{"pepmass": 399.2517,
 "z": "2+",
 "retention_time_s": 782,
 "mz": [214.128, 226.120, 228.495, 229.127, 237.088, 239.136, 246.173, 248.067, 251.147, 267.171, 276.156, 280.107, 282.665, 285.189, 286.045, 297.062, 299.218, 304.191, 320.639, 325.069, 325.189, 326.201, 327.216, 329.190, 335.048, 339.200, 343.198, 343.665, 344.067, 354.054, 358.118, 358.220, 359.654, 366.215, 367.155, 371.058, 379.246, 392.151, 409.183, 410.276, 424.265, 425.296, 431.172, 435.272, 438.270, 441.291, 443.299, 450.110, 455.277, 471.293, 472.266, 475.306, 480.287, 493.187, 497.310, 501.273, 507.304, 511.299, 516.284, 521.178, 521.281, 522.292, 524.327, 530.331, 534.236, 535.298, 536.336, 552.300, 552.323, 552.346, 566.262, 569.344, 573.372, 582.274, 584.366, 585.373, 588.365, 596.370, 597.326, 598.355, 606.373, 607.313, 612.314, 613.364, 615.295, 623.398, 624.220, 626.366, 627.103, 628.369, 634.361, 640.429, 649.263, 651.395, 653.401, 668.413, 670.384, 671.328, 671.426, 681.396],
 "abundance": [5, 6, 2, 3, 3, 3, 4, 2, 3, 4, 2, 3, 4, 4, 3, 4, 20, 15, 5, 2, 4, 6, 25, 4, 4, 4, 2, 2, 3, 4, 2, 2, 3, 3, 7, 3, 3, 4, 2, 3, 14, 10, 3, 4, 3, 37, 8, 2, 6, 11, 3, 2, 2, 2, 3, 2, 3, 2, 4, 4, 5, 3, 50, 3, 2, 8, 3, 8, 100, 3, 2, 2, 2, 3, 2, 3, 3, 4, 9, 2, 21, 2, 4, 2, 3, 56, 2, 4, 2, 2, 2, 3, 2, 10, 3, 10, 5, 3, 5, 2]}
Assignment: GRLPQVK
Certainty: 0.90
PTMs: none
Precursor mass error: -3.9 ppm
Intensity explained: 48%
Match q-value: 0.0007
Organism: Caulobacter vibrioides
Observed mass: 796.489 Da
Peak annotations: b2 at 214.128 | a3 at 299.218 | internal-PQV at 325.189 | b6 2+ at 326.201 | b3 at 327.216 | internal-LPQ at 339.200 | b4 at 424.265 | internal-LPQV at 438.270 | y4 at 471.293 | a5 at 524.327 | b5-NH3 at 535.298 | b5 at 552.323 | y5 at 584.366 | a6 at 623.398 | b6-NH3 at 634.361 | b6 at 651.395

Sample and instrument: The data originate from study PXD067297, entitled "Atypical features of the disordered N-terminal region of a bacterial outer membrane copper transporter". In terms of species, the sample is from Caulobacter vibrioides NA1000. Sample conditions: strain: NA1000; medium: PYE. Protein digestion was performed with trypsin. Run on timsTOF Pro.